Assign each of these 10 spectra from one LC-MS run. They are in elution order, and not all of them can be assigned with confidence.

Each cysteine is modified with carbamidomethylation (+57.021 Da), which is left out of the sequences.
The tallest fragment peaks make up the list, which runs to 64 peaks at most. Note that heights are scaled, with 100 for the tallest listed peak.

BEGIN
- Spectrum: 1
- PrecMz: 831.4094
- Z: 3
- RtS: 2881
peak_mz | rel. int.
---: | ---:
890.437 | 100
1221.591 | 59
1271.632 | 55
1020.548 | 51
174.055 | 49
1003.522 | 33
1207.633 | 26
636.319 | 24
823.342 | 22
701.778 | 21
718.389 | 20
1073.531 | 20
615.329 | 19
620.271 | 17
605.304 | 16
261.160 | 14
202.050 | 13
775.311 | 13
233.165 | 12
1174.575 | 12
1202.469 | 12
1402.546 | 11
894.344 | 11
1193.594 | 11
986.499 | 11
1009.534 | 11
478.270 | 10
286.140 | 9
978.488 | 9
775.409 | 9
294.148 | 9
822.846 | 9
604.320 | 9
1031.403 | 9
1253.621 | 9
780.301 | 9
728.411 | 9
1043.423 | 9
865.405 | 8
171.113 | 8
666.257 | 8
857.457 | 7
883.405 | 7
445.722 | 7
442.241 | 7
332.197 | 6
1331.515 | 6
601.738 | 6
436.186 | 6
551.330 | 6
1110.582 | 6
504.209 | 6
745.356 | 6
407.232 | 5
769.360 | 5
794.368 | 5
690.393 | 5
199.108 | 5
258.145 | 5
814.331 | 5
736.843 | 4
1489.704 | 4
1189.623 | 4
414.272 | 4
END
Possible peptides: {"GRDIYLGDIW(+31.99)PTSEEIHALM(+15.99)K": 0.90}
Calculated monoisotopic mass: 2491.2053 Da | Bonds covered: 16 of 20
Ion assignments:
171.113 → internal LG
199.108 → internal PT
286.140 → internal LGD
294.148 → y2
407.232 → y3
414.272 → y4-64
442.241 → b4
445.722 → b8^2
478.270 → y4
504.209 → internal GDIW(+31.99)
551.330 → y5-64
604.320 → y11-64^2
605.304 → b5
615.329 → y5
636.319 → y11^2
690.393 → a6
718.389 → b6
728.411 → y6
736.843 → y12-17^2
745.356 → y12^2
775.409 → b7
857.457 → y7
890.437 → b8
986.499 → y8
1003.522 → b9
1009.534 → y9-64
1073.531 → y9
1110.582 → y10-64
1174.575 → y10
1193.594 → a10
1207.633 → y11-64
1221.591 → b10
1253.621 → y11-18
1271.632 → y11
1489.704 → y12

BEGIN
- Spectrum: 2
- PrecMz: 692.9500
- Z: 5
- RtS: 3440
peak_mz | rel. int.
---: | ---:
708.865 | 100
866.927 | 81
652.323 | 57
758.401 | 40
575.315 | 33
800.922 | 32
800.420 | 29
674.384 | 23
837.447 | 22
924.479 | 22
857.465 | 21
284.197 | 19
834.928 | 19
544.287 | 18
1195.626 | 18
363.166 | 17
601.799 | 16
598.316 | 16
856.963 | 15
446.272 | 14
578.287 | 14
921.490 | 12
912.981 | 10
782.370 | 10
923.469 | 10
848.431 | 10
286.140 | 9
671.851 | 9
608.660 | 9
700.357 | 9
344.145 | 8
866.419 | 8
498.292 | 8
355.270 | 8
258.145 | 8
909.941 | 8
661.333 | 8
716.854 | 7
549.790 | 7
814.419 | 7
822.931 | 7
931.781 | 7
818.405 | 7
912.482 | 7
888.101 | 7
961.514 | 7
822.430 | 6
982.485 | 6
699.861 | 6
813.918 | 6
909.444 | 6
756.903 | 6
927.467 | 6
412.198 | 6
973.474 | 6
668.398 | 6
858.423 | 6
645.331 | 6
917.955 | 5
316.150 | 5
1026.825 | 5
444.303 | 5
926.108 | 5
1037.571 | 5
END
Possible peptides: {"LGLVN(+0.98)GLMTTVHSYTNDQVLTDVYHEDLRR": 0.85, "other": 0.15}
Calculated monoisotopic mass: 3459.7093 Da | Bonds covered: 12 of 29
Ion assignments:
284.197 → b3
286.140 → internal N(+0.98)GL
316.150 → internal TDV
444.303 → y3
498.292 → b5
544.287 → y8^2
601.799 → y9^2
652.323 → y10^2
668.398 → b7
699.861 → y11-18^2
700.357 → y11-17^2
708.865 → y11^2
758.401 → y12^2
813.918 → y13-17^2
814.419 → y13-17^2 13C
822.430 → y13^2
822.931 → y13^2 13C
888.101 → y22^3
909.444 → b17^2
909.941 → b17^2 13C
931.781 → y23^3
973.474 → b18^2
1026.825 → y26^3

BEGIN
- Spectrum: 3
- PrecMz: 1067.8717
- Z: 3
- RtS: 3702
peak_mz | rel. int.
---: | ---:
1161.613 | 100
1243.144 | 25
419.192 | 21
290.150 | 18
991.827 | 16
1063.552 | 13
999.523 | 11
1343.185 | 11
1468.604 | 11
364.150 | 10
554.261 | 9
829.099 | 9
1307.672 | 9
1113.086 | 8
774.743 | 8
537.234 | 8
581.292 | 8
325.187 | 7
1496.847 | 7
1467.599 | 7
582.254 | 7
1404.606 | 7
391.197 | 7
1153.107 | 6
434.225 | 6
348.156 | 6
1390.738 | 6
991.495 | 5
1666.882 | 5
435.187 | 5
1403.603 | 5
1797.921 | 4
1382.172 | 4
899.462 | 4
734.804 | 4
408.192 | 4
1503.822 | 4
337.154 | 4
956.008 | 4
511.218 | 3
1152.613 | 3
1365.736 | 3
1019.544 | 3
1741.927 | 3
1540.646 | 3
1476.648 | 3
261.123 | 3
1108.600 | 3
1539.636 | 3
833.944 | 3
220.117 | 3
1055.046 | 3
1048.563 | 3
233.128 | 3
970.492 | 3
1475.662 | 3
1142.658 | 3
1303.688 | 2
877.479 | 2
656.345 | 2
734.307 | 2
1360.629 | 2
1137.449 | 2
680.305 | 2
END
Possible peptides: {"AGVPLEDM(+15.99)EFWQFHPTGVAGAGVLITEGVR picked at isotope +2": 0.45, "other": 0.55}
Ion assignments:
325.187 → b4
991.495 → y27^3
991.827 → y27^3 13C
1113.086 → y21-17^2
1142.658 → y12
1496.847 → y16

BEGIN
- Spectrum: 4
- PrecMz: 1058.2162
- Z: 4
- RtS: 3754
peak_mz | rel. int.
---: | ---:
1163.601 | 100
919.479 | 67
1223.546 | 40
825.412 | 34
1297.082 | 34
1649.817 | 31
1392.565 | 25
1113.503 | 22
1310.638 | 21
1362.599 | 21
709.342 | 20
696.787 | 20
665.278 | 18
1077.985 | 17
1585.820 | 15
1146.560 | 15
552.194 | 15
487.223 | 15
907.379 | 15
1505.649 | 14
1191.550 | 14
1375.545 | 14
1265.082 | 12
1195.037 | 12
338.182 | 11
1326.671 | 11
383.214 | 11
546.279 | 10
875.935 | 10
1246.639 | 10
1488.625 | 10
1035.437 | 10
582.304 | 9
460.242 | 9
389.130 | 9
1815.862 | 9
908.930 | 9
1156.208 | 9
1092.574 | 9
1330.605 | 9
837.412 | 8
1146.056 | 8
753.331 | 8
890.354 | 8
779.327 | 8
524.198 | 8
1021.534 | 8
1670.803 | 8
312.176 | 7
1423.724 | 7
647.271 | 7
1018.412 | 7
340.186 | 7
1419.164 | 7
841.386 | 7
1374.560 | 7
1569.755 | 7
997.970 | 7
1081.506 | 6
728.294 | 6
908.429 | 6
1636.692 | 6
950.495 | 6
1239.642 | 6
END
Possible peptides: {"ASDDYLNQGAGDQGLMFGYACDETPELM(+15.99)PFPIYYAHR picked at isotope +1": 0.99}
Calculated monoisotopic mass: 4227.8289 Da | Bonds covered: 24 of 36
Ion assignments:
312.176 → y2
340.186 → internal PEL
383.214 → y3
389.130 → b4
460.242 → y7^2
487.223 → internal PELM(+15.99)
524.198 → a5
546.279 → y4
552.194 → b5
582.304 → y9^2
647.271 → b6-18
665.278 → b6
709.342 → y5
779.327 → b7
825.412 → y13^2
875.935 → y14^2
890.354 → b8-17
907.379 → b8
919.479 → y7
997.970 → y16^2
1018.412 → b10-17
1035.437 → b10
1077.985 → y17^2
1081.506 → y18-64^2
1113.503 → y18^2
1163.601 → y9
1191.550 → y20-64^2
1195.037 → y19^2
1223.546 → y20^2
1246.639 → y10-64
1265.082 → y21-64^2
1297.082 → y21^2
1310.638 → y10
1330.605 → y22-64^2
1362.599 → y22^2
1374.560 → b14-18
1375.545 → b14-17
1392.565 → b14
1423.724 → y11
1488.625 → b15-17
1505.649 → b15
1585.820 → y13-64
1636.692 → b16
1649.817 → y13

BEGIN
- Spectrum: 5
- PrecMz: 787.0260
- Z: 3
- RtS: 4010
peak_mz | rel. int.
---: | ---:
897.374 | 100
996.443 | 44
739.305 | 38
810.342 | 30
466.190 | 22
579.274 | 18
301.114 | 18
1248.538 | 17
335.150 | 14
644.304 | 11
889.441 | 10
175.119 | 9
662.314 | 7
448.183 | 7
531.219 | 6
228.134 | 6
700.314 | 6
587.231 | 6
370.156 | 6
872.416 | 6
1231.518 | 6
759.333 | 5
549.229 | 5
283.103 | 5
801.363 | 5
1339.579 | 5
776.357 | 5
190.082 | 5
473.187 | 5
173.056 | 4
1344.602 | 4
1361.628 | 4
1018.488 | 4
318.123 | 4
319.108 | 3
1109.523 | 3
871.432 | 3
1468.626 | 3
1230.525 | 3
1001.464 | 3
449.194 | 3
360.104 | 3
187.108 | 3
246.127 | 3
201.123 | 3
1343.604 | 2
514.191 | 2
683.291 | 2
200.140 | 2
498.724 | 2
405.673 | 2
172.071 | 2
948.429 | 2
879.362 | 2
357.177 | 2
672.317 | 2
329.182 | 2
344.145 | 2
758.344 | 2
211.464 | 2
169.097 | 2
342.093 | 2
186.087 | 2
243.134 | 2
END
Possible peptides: {"DGQFTLNLEDDIVSACLMCR picked at isotope +2": 0.99}
Calculated monoisotopic mass: 2356.0498 Da | Bonds covered: 17 of 19
Ion assignments:
169.097 → internal VS-18
173.056 → b2
175.119 → y1
186.087 → internal GQ
187.108 → internal VS
200.140 → internal LN-28
228.134 → internal LN
243.134 → internal LE
283.103 → b3-18
301.114 → b3
318.123 → y2-17
319.108 → internal SAC
329.182 → internal TLN
335.150 → y2
342.093 → internal EDD-18
344.145 → internal DDI
357.177 → internal NLE
360.104 → internal EDD
370.156 → y5^2
405.673 → y6^2
448.183 → b4
449.194 → y7^2
466.190 → y3
473.187 → internal LEDD
498.724 → y8^2
531.219 → b5-18
549.229 → b5
579.274 → y4
644.304 → b6-18
662.314 → b6
739.305 → y5
758.344 → b7-18
759.333 → b7-17
776.357 → b7
810.342 → y6
871.432 → b8-18
872.416 → b8-17
879.362 → y7-18
889.441 → b8
897.374 → y7
996.443 → y8
1001.464 → b9-17
1018.488 → b9
1109.523 → y9
1230.525 → b11-18
1231.518 → b11-17
1248.538 → b11
1339.579 → y11
1343.604 → b12-18
1344.602 → b12-17
1361.628 → b12
1468.626 → y12

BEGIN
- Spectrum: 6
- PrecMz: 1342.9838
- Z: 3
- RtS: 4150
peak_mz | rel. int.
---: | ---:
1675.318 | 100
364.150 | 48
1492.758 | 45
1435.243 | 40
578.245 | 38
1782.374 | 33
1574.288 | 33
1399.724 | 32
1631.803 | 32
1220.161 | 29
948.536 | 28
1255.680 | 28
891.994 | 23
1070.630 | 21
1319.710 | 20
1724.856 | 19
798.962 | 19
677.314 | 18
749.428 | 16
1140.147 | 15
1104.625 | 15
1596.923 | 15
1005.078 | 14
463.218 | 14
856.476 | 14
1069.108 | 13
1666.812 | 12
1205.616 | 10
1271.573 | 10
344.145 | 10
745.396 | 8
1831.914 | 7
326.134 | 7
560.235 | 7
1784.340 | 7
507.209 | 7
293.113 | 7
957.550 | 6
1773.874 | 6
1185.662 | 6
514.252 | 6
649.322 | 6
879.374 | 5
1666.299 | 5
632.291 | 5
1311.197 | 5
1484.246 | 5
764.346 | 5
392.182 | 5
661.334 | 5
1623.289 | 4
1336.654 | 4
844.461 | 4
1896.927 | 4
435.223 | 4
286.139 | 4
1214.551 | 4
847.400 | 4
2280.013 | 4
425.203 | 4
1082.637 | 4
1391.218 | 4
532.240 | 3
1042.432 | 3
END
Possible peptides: {"AYEVDVSDYDACQACAAQILADVGRVDILVNNAGITR picked at isotope +1": 0.99}
Calculated monoisotopic mass: 4024.9259 Da | Bonds covered: 26 of 36
Ion assignments:
286.139 → internal ADV
293.113 → internal YE
326.134 → internal EVD-18
344.145 → internal EVD
364.150 → b3
392.182 → internal YEV
435.223 → a4
463.218 → b4
507.209 → internal YEVD
560.235 → b5-18
578.245 → b5
649.322 → a6
677.314 → b6
745.396 → y7
749.428 → y14^2
764.346 → b7
798.962 → y15^2
844.461 → y8
856.476 → y16^2
879.374 → b8
891.994 → y17^2
948.536 → y18^2
957.550 → y9
1005.078 → y19^2
1042.432 → b9
1069.108 → y20^2
1070.630 → y10
1104.625 → y21^2
1140.147 → y22^2
1185.662 → y11
1220.161 → y23^2
1255.680 → y24^2
1311.197 → y25-17^2
1319.710 → y25^2
1336.654 → precursor-18^3
1391.218 → y26-17^2
1399.724 → y26^2
1435.243 → y27^2
1484.246 → y28-17^2
1492.758 → y28^2
1574.288 → y29^2
1596.923 → y15
1623.289 → y30-17^2
1631.803 → y30^2
1666.299 → y31-18^2
1666.812 → y31-17^2
1675.318 → y31^2
1724.856 → y32^2
1782.374 → y33^2
1831.914 → y34^2

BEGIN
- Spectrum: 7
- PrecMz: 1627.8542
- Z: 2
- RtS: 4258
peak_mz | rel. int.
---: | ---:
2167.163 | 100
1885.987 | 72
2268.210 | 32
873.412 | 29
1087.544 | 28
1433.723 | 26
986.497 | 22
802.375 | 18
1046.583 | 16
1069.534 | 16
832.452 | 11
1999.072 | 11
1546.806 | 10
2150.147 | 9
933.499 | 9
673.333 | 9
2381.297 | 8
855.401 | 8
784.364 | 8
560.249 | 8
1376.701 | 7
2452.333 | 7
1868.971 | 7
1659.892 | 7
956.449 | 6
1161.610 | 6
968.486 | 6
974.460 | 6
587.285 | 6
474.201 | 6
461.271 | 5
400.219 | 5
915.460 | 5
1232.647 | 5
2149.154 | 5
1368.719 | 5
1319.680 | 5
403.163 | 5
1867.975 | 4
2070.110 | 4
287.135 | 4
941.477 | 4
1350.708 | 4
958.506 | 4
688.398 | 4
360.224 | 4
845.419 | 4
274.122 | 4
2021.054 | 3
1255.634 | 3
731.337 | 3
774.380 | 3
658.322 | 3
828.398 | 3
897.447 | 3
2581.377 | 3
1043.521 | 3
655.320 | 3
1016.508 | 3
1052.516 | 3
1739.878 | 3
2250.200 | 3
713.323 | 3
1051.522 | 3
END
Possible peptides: {"ASQLCLEALTPALPELLGGSADLTGSNLTNVK picked at isotope +1": 0.99}
Calculated monoisotopic mass: 3252.6912 Da | Bonds covered: 24 of 31
Ion assignments:
274.122 → internal LC
287.135 → b3
360.224 → y3
400.219 → b4
403.163 → internal CLE
461.271 → y4
474.201 → internal CLEA
560.249 → b5
655.320 → b6-18
673.333 → b6
688.398 → y6
774.380 → a7
784.364 → b7-18
802.375 → b7
832.452 → y8
845.419 → a8
855.401 → b8-18
873.412 → b8
933.499 → y9
958.506 → a9
968.486 → b9-18
986.497 → b9
1046.583 → y10
1069.534 → b10-18
1087.544 → b10
1161.610 → y11
1232.647 → y12
1255.634 → b12
1319.680 → y13
1350.708 → b13-18
1368.719 → b13
1376.701 → y14
1433.723 → y15
1546.806 → y16
1659.892 → y17
1867.975 → y19-18
1868.971 → y19-17
1885.987 → y19
1999.072 → y20
2070.110 → y21
2149.154 → y22-18
2150.147 → y22-17
2167.163 → y22
2250.200 → y23-18
2268.210 → y23
2381.297 → y24
2452.333 → y25
2581.377 → y26

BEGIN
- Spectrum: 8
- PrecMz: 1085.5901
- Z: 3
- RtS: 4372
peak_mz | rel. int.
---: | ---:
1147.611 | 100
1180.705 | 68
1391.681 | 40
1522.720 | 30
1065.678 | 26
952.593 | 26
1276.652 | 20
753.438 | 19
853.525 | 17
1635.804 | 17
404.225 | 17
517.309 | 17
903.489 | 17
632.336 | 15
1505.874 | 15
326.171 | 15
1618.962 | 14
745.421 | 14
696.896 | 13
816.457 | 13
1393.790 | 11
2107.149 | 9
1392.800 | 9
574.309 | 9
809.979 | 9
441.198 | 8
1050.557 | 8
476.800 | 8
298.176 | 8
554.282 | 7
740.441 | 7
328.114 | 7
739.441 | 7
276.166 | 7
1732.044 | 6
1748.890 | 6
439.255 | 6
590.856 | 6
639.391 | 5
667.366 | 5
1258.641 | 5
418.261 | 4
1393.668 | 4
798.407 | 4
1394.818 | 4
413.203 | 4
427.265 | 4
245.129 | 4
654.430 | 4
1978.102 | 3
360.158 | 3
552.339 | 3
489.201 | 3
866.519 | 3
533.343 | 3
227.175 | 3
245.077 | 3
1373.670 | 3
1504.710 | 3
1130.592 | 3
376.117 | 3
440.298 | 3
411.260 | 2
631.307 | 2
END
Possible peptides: {"RVALAQTLVLDPDIILMDEPFSALDIQTR picked at isotope +1": 0.99}
Calculated monoisotopic mass: 3252.7428 Da | Bonds covered: 22 of 28
Ion assignments:
227.175 → internal II
245.077 → internal DE
245.129 → internal PF
276.166 → y2
326.171 → internal LDP
328.114 → internal DPD
360.158 → internal LMD
376.117 → internal MDE
404.225 → y3
418.261 → b8-18^2
427.265 → b8^2
439.255 → internal PDII
440.298 → b4
441.198 → internal LDPD
476.800 → b9^2
489.201 → internal LMDE
517.309 → y4
533.343 → b10^2
552.339 → internal PDIIL
574.309 → y10^2
590.856 → b11^2
631.307 → internal PFSALD
632.336 → y5
639.391 → b6
696.896 → b13^2
740.441 → b7
745.421 → y6
753.438 → b14^2
809.979 → b15^2
816.457 → y7
853.525 → b8
866.519 → b16^2
903.489 → y8
952.593 → b9
1050.557 → y9
1065.678 → b10
1130.592 → y10-17
1147.611 → y10
1180.705 → b11
1258.641 → y11-18
1276.652 → y11
1373.670 → y12-18
1391.681 → y12
1504.710 → y13-18
1505.874 → b14
1522.720 → y13
1618.962 → b15
1635.804 → y14
1732.044 → b16
1748.890 → y15
1978.102 → b18
2107.149 → b19

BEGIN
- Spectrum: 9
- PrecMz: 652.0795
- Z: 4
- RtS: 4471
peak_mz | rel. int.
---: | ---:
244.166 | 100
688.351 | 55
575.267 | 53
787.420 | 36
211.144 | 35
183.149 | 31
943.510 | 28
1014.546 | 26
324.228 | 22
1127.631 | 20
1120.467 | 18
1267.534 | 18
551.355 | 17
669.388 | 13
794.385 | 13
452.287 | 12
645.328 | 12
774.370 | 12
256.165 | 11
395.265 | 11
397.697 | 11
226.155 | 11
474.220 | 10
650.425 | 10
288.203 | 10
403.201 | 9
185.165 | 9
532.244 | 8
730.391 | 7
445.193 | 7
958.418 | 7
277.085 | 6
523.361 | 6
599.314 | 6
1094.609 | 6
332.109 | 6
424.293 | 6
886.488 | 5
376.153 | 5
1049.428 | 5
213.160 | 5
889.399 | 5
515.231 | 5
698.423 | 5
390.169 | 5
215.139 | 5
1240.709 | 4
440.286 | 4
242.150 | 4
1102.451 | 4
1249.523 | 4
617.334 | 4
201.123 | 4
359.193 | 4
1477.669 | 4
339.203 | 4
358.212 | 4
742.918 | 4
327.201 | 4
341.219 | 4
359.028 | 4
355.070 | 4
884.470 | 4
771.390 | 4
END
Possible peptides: {"GVVM(+15.99)ELEDCAFPLLAGVVITDDPK picked at isotope +1": 0.99}
Calculated monoisotopic mass: 2603.2863 Da | Bonds covered: 20 of 23
Ion assignments:
183.149 → internal PL-28
185.165 → internal VI-28
211.144 → internal PL
213.160 → internal VI
215.139 → internal IT
226.155 → y2-18
242.150 → internal LAG
244.166 → y2
256.165 → b3
277.085 → internal M(+15.99)E
324.228 → internal PLL
327.201 → internal AGVV
332.109 → internal TDD
339.203 → b4-64
341.219 → internal LAGV
358.212 → internal FPL
359.193 → y3
376.153 → internal VM(+15.99)E
390.169 → internal M(+15.99)EL
395.265 → internal PLLA
403.201 → b4
445.193 → internal ITDD
452.287 → internal PLLAG
474.220 → y4
532.244 → b5
551.355 → internal PLLAGV
575.267 → y5
617.334 → a6
645.328 → b6
669.388 → y13^2
688.351 → y6
742.918 → y14^2
774.370 → b7
787.420 → y7
886.488 → y8
889.399 → b8
943.510 → y9
1014.546 → y10
1049.428 → b9
1102.451 → b10-18
1120.467 → b10
1127.631 → y11
1240.709 → y12
1249.523 → b11-18
1267.534 → b11
1477.669 → b13

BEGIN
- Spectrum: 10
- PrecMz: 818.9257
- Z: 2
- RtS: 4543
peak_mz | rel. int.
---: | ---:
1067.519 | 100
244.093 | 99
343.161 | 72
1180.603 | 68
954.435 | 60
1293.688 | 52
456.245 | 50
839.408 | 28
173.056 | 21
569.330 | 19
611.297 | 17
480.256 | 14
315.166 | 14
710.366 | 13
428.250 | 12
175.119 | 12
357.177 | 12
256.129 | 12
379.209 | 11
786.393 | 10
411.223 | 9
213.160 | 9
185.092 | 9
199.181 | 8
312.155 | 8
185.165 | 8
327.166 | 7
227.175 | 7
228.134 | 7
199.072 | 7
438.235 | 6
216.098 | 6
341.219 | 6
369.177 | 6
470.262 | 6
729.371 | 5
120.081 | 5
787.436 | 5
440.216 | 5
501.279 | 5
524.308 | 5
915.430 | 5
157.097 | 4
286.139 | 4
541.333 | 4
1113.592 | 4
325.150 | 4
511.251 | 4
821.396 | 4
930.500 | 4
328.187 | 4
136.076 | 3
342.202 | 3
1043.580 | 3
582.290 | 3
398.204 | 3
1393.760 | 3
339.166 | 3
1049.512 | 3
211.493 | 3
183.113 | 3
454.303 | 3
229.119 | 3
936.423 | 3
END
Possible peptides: {"DGAVLILDEVMTGFR picked at isotope +1": 0.99}
Calculated monoisotopic mass: 1634.8338 Da | Bonds covered: 12 of 14
Ion assignments:
120.081 → imm F
173.056 → b2
175.119 → y1
185.165 → internal VL-28
199.181 → internal LI-28
213.160 → internal VL
216.098 → a3
227.175 → internal LI
228.134 → internal GAV
229.119 → internal LD
244.093 → b3
315.166 → a4
325.150 → b4-18
341.219 → internal GAVL
342.202 → internal ILD
343.161 → b4
379.209 → y3
428.250 → a5
438.235 → b5-18
456.245 → b5
480.256 → y4
541.333 → a6
569.330 → b6
582.290 → y10-17^2
611.297 → y5
710.366 → y6
821.396 → y7-18
839.408 → y7
936.423 → y8-18
954.435 → y8
1049.512 → y9-18
1067.519 → y9
1180.603 → y10
1293.688 → y11

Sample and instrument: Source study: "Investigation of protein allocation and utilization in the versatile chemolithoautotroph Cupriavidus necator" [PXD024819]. The specimen is from Cupriavidus necator H16. Sample conditions: strain: H16 (DSM 428); genome: GCA_000009285.2; material: whole cells; setting: chemostat steady state; medium: minimal medium, ammonium limitation (fructose carbon source); dilution rate: 0.25 per hour. Digest: trypsin. Instrument used: Q Exactive HF. Fragmentation used: HCD.